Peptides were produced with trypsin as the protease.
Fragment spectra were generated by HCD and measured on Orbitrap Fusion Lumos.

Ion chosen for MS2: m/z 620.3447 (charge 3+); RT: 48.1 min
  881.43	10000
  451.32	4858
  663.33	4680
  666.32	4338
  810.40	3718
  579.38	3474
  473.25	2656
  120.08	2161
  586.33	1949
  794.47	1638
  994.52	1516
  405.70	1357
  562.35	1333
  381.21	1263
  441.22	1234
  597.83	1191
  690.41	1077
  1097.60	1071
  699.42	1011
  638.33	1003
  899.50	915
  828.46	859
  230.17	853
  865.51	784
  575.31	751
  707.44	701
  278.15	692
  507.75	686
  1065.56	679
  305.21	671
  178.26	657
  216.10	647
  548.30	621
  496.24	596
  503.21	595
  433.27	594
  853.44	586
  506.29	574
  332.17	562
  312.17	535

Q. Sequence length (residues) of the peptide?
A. Its length is 11 residues.

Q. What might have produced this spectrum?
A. (tmtpro)-QDDFALASQQK(tmtpro)
ID confidence: 0.99

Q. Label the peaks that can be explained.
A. 120.08 is imm F; 216.10 is internal-SQ; 305.21 is cleaved tag; 433.27 is b1; 451.32 is y1; 548.30 is b2; 562.35 is y2-NH3; 579.38 is y2; 663.33 is b3; 690.41 is y3-NH3; 707.44 is y3; 794.47 is y4; 810.40 is b4; 853.44 is a5; 865.51 is y5; 881.43 is b5; 994.52 is b6; 1065.56 is b7
Another precursor seems to contribute: (tmtpro)-NSC(cam)PPTAELLGSPGR/3 at m/z 620.66, with 473.25 is y5; 506.29 is b2; 586.33 is y6; 666.32 is b3; 699.42 is y7; 828.46 is y8; 899.50 is y9; 1097.60 is y11